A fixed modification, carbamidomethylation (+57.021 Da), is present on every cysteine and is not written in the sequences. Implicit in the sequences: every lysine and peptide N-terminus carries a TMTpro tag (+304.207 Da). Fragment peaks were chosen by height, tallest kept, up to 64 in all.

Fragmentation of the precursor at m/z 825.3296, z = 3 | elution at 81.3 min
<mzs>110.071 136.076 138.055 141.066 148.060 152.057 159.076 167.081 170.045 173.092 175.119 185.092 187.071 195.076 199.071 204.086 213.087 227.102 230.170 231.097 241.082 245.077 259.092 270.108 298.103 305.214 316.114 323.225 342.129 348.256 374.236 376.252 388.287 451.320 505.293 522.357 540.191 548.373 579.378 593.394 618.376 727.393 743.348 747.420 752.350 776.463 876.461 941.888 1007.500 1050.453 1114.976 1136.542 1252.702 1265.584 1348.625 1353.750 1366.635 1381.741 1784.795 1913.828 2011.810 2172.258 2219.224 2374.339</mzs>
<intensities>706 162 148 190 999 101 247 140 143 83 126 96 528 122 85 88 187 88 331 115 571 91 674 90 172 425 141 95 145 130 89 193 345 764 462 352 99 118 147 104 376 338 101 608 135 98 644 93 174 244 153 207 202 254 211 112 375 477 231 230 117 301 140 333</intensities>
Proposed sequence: AELEEMEETHPS(+79.97)DEEGEE - 98%
PTMs: phosphorylation on S12
Chemical formula: C91[13C]7H150N21[15N]2O47PS
Theoretical neutral mass: 2472.9688 Da
Explained intensity: 56%
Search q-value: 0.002
Annotation: H immonium (110.071), y1 (148.060), int EG-CO (159.076), int EG (187.071), int ET-H2O (213.087), int ET (231.097), int DE (245.077), y2-H2O (259.092), cleaved tag (305.214), y3-H2O (316.114), a1 (348.256), b1 (376.252), b2 (505.293), b3 (618.376), b10-H2O++ (743.348), b4 (747.420), b10++ (752.350), b5 (876.461), b13++ (941.888), b6 (1007.500), b16-H3PO4++ (1050.453), b17-H3PO4++ (1114.976), b7 (1136.542), b8 (1265.584), b9-H2O (1348.625), b9 (1366.635), b13-H3PO4 (1784.795), b14-H3PO4 (1913.828), b14 (2011.810)

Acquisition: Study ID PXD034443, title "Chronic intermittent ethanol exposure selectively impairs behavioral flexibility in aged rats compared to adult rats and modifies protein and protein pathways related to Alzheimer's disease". In terms of species, the sample is from Rattus norvegicus. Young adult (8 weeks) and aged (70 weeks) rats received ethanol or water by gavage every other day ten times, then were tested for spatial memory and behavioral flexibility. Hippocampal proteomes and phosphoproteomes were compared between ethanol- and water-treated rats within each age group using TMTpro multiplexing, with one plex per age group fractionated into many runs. Sample conditions: material: hippocampus; time: aged (70 weeks old at start); extract: phosphopeptide enrichment; tmt mix: ethanol gavage and water gavage rats; fraction: 11. The digest was prepared with trypsin. Tandem mass spectra were obtained on Q Exactive HF.